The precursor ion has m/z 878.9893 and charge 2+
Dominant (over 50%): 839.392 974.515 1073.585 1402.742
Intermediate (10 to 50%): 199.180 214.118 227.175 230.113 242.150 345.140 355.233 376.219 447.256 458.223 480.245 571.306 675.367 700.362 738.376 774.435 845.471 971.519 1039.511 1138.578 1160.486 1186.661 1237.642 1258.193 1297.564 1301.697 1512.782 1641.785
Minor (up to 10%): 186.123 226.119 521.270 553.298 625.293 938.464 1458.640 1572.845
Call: ILQTDIVEAVDIASAAK
Assignment confidence: 99%
Alternative assignments: none
Modified residues: none; Monoisotopic mass: 1755.9618 Da; Precursor mass error: +1.3 ppm; Explained intensity: 58%; Bond coverage: 11 of 16; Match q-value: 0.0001; Precursor neutral mass: 1755.964 Da; Stretches of unproven order: D11-I12, S14-K17
Peak labels: 1073.59 -> y11 | 974.52 -> y10 | 1402.74 -> y14 | 1301.70 -> y13 | 845.47 -> y9 | 1512.78 -> y15-H2O | 199.18 -> a2 | 227.18 -> b2 | 1186.66 -> y12 | 376.22 -> y4 | 675.37 -> y7 | 571.31 -> b5 | 355.23 -> b3 | 242.15 -> internal LQ | 447.26 -> y5 | 345.14 -> internal QTD | 458.22 -> internal LQTD | 230.11 -> internal QT | 774.44 -> y8 | 553.30 -> b5-H2O

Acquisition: The analysed material came from Mus musculus. The study identifies RNA sequence elements in mouse 3′ UTRs that direct transcripts to neurites, using a massively parallel reporter assay in neuronal cell lines. Proteins binding the identified localization elements were found by pull-down with desthiobiotinylated RNA probes from lysates of differentiated CAD or N2a cells, followed by LC-MS/MS. Sample details: material: RNA pull-down eluate from differentiated neuronal cell lysate; extract: desthiobiotinylated RNA affinity purification. Enzyme: trypsin. Spectrometer: Q Exactive HF. The software merged each recognised isotope cluster into one peak at charge 1.